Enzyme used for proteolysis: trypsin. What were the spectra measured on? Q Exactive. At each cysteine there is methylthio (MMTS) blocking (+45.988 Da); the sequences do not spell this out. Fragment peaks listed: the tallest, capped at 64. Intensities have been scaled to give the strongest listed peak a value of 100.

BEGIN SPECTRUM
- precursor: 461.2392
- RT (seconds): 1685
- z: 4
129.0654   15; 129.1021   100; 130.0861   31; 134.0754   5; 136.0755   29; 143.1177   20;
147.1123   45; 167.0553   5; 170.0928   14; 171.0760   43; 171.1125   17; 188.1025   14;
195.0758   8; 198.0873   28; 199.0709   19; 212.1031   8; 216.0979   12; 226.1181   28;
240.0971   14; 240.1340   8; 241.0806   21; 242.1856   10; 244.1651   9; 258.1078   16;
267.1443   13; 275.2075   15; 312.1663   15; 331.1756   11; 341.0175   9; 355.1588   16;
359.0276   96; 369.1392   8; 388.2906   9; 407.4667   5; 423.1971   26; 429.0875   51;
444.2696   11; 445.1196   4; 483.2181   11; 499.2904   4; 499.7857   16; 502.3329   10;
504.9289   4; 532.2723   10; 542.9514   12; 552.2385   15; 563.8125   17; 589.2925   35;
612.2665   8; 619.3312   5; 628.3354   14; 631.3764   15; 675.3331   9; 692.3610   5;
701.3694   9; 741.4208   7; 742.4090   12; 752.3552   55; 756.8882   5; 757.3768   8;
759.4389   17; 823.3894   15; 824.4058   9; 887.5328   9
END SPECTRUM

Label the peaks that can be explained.
147.1123: y1, 275.2075: y2, 388.2906: y3, 502.3329: y4, 631.3764: y5, 759.4389: y6, 887.5328: y7, 444.2696: y7^2, 701.3694: y11^2, 542.9514: y13^3, 407.4667: y13^4, 216.0979: b2, 129.1021: y1-H2O, 130.0861: y1-NH3, 741.4208: y6-H2O, 742.4090: y6-NH3, 499.2904: y8-H2O^2, 499.7857: y8-NH3^2, 563.8125: y9-H2O^2, 628.3354: y10-NH3^2, 692.3610: y11-H2O^2, 756.8882: y12-NH3^2, 198.0873: b2-H2O, 199.0709: b2-NH3, 423.1971: b4-H2O, 552.2385: b5-H2O, 188.1025: a2, 355.1588: internal PQE, 483.2181: internal PQEQ

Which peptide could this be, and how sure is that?
- QSPQEQEQKQENLKK [99%]